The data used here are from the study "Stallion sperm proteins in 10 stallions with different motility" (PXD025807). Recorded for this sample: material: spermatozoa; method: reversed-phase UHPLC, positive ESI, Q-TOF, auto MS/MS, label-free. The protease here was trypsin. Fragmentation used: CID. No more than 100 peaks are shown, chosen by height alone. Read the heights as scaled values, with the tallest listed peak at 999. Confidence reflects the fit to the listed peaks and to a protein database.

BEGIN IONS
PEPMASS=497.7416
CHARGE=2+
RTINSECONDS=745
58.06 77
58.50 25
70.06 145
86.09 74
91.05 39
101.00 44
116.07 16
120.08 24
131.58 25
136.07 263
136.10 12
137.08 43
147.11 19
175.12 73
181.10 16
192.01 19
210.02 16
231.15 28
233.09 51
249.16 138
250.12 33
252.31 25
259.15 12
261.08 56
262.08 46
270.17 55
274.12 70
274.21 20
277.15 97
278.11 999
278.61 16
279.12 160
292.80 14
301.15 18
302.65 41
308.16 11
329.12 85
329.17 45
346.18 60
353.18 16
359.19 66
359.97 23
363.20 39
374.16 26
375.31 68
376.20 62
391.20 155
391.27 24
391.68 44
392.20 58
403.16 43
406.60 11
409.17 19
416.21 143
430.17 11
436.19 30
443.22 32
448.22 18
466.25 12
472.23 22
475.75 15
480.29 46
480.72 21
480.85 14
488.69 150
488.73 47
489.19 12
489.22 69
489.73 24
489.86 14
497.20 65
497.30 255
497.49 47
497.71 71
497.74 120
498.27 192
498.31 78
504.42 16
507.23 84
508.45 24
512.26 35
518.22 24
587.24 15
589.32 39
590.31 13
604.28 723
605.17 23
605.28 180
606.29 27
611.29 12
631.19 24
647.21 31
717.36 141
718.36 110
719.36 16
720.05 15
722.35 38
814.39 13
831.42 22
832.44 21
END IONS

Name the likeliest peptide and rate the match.
  YNLPAC(cam)TR | 99%

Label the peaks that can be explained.
70.06 imm. P, 86.09 imm. L/I, 136.07 imm. Y, 137.08 imm. Y 13C, 175.12 y1, 250.12 a2, 259.15 y2-NH3, 261.08 b2-NH3, 262.08 C(cam)T internal, 278.11 b2, 279.12 b2 13C, 302.65 y5++, 359.19 y6++, 363.20 a3, 391.20 b3, 392.20 b3 13C, 416.21 y7++, 430.17 PAC(cam)T internal, 436.19 y3, 488.73 prec-H2O++, 489.22 prec-NH3++, 489.73 prec-NH3++ 13C, 497.74 prec++, 507.23 y4, 604.28 y5, 605.28 y5 13C, 606.29 y5 13C2, 717.36 y6, 814.39 y7-NH3, 831.42 y7

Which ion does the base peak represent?
Peak at m/z 278.11, assigned b2: the first 2 residues (YN), charge 1+.

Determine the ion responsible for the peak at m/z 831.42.
The annotation at m/z 831.42 is y7, which stands for the last 7 residues (NLPACTR), charge 1+.

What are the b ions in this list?
b2 and b3.